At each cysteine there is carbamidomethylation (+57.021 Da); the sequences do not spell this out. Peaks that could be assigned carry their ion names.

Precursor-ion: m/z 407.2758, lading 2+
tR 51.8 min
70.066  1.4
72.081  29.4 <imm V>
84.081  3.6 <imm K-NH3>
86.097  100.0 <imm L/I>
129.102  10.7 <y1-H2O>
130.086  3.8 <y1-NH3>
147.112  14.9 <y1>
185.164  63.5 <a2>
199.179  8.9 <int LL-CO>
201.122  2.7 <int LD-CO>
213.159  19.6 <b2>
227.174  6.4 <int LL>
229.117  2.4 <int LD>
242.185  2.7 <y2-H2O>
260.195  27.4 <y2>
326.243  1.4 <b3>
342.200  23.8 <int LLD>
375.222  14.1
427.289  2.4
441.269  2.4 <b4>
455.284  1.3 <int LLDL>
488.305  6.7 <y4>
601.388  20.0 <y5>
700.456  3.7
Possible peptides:
#1 VLLDLLK, 0.99
Modifications: none
Calculated monoisotopic mass: 812.5371 Da
Error: -0.1 ppm
Explained intensity: 94%
Cleavages seen: 5 of 6
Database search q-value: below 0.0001
From protein: UBC core domain-containing protein (PTTT1_LOCUS44624, A0A8J9TW90)
Location: 219-225
Measured neutral mass: 812.537 Da
Stretches of unproven order: V1-L2

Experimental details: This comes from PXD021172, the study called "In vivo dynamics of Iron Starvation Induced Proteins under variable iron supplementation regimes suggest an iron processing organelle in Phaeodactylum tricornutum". This one is from Phaeodactylum tricornutum. Sample details: material: cells. Digest: trypsin. Recorded on Q Exactive Plus.